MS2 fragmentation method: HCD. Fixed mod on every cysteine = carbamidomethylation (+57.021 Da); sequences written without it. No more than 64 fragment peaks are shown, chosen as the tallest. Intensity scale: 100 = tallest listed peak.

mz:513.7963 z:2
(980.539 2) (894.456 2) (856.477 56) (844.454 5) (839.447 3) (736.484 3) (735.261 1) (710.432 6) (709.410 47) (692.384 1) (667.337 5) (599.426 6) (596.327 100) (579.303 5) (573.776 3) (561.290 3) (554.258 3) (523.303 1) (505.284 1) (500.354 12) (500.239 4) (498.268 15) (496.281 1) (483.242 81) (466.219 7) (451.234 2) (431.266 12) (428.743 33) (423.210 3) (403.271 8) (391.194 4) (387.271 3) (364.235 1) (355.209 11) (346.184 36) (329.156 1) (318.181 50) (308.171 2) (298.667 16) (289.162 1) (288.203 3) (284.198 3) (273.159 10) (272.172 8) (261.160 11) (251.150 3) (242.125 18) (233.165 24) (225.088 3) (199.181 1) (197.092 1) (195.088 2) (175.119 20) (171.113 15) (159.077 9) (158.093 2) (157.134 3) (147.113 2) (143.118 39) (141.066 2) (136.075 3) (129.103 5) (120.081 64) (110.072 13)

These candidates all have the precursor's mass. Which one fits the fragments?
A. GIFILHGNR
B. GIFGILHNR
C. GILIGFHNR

A: GIFILHGNR. How many b and y ions does each candidate match? 14 for A, 8 for B and 6 for C.

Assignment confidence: very strong
Peak identities:
175.119,y1+
289.162,y2+
346.184,y3+
483.242,y4+
242.125,y4++
596.327,y5+
298.667,y5++
709.410,y6+
355.209,y6++
856.477,y7+
428.743,y7++
171.113,b2+
318.181,b3+
431.266,b4+
158.093,y1-NH3+
329.156,y3-NH3+
466.219,y4-NH3+
579.303,y5-NH3+
692.384,y6-NH3+
839.447,y7-NH3+
143.118,a2+
403.271,a4+
505.284,p-NH3++
195.088,HG internal
233.165,IF-CO internal
251.150,LH internal
261.160,IF internal
308.171,LHG internal
364.235,ILH internal
110.072,imm. H
120.081,imm. F